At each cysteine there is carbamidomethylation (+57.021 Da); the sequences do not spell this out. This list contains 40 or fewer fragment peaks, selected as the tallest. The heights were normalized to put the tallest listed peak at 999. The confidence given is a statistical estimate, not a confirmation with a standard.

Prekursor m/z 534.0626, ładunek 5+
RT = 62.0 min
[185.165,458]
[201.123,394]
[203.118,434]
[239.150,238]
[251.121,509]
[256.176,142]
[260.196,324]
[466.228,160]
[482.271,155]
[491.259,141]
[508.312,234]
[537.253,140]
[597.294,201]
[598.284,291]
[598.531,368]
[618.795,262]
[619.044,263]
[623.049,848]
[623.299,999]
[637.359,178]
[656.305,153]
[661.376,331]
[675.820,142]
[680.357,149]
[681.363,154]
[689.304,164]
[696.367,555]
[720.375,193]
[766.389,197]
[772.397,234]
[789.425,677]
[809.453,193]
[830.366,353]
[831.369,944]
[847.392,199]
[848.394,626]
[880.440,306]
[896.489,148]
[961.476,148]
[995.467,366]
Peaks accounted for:
260.196  y2 +LK
508.312  y4 +TF
637.359  y5 +E
766.389  y6 +E
880.440  y7 +N
995.467  y8 +D
675.820  y11++ +AFH
809.453  b7
185.165  a2
Candidate: LVRPEVDVM[Oxidation]CTAFHDNEETFLK, probability 0.90
Elemental formula: C116H180N30O38S2; Monoisotopic mass: 2665.2516 Da; Intensity explained: 18%; Bonds covered: 8 of 21; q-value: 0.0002; Protein's organism: Homo sapiens; Measured neutral mass: 2665.277 Da; Stretches of unproven order: L1-D7, V8-T11, A12-H14, T19-F20, L21-K22

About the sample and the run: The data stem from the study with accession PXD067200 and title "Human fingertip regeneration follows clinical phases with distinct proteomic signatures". The biological source of the sample is Homo sapiens. Human fingertip amputations were treated with a silicone finger cap with a reservoir from which wound fluid was collected at regular intervals during regeneration. Wound fluid proteomes were profiled by gel-based LC-MS/MS to characterize four clinically defined regeneration phases (coagulation, hypergranulation, proliferation, epithelialization). Each wound fluid sample was separated on a gel and cut into several regions that were measured separately. Sample conditions: material: wound fluid; clinical group: fingertip amputation wound; treatment: silicone finger cap. Digestion protease: trypsin. The spectra were recorded on Q Exactive HF.